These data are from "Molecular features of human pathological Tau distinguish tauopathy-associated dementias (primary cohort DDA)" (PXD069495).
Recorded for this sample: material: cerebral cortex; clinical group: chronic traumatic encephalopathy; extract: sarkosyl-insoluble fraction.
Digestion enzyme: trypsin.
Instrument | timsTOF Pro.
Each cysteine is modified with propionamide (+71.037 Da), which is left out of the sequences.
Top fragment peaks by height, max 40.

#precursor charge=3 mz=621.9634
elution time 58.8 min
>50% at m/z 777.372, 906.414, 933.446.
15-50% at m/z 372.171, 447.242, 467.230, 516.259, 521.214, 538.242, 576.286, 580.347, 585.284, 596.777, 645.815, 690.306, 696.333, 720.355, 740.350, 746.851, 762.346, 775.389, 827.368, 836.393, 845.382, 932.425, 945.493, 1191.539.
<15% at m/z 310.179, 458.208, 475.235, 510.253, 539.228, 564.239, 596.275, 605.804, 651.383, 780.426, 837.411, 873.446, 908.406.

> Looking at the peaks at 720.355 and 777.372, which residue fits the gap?
The residue mass of glycine (G) is 57.021, which matches the gap of 57.017.

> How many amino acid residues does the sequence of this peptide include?
It contains 16 residues.

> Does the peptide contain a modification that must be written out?
No reportable modification.

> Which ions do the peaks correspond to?
310.18 is y2 | 447.24 is y3 | 720.36 is y5 | 777.37 is y6 | 906.41 is y7 | 510.25 is y8^2 | 1191.54 is y10 | 596.28 is y10^2 | 645.82 is y11^2 | 696.33 is y12^2 | 746.85 is y13^2 | 372.17 is b3 | 845.38 is b8 | 827.37 is b8-H2O | 596.78 is y10^2+i

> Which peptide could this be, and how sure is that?
QGWTTVGDLEGCVHYK [high, 99%]

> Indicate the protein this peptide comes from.
Mitogen-activated protein kinase kinase kinase kinase 4 (MAP4K4, O95819), residues 1012 to 1027.